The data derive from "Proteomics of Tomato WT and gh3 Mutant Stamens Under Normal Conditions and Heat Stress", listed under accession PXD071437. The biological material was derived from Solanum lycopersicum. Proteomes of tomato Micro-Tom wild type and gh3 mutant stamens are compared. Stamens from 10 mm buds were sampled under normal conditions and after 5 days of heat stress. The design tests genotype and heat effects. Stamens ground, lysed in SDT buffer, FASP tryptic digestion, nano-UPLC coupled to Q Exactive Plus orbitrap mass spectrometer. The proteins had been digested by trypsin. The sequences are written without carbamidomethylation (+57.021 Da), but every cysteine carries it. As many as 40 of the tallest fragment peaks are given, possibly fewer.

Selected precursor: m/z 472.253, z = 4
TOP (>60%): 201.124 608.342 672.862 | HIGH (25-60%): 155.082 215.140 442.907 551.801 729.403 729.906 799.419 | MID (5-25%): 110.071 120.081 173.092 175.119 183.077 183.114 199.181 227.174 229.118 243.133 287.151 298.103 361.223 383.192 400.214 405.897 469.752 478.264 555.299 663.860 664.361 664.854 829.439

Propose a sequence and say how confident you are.
EADLLELFRPFGHVSR
Estimated confidence: high

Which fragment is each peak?
110.071: imm(H), 120.081: imm(F), 173.092: a2+, 175.119: y1+, 183.077: b2-H2O+, 199.181: int. LL-CO, 201.124: int. DL-CO, 215.140: int. LE-CO, 227.174: int. LL, 229.118: int. DL, 243.133: int. LE, 298.103: b3-H2O+, 361.223: y3+, 400.214: y7++, 405.897: y10+++, 469.752: y8-NH3++, 478.264: y8++, 551.801: y9++, 555.299: y5+, 608.342: y10++, 663.860: y11-H2O++, 664.361: y11-H2O++ 13C, 672.862: y11++, 729.403: y12++, 729.906: y12++ 13C, 799.419: y7+

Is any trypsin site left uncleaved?
No site was missed.